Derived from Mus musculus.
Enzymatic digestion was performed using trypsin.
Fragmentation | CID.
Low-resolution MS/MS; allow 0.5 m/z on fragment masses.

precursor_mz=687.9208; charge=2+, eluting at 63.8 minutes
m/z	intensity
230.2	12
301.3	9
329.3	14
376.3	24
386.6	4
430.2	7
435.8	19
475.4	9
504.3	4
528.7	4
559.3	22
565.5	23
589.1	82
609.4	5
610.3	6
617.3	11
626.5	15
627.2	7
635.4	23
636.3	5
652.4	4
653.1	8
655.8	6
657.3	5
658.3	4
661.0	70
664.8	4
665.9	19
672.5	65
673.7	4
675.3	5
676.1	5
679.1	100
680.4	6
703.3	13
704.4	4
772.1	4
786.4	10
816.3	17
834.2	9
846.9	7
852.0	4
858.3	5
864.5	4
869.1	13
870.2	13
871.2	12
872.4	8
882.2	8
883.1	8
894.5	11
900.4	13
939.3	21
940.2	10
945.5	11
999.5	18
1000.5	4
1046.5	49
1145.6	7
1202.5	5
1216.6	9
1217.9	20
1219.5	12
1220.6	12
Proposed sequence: [TMT6plex]-VTELNNVK[TMT6plex] (confidence 99%)
Modifications: a TMT 6/10/11-plex tag on the N-terminus and a TMT 6/10/11-plex tag on K8 | Elemental formula: C55[13C]8H109N13[15N]2O18 | Theoretical neutral mass: 1373.8284 Da | Organism: Mus musculus | Precursor neutral mass: 1373.827 Da | Order taken from the database: none
What each peak is:
mz,ion
301.3,a1
329.3,b1
376.3,y1
430.2,b2
475.4,y2
559.3,b3
589.1,y3
672.5,b4
673.7,b4+i
679.1,parent-H2O²⁺
703.3,y4
704.4,y4+i
786.4,b5
816.3,y5
900.4,b6
945.5,y6
999.5,b7
1000.5,b7+i
1046.5,y7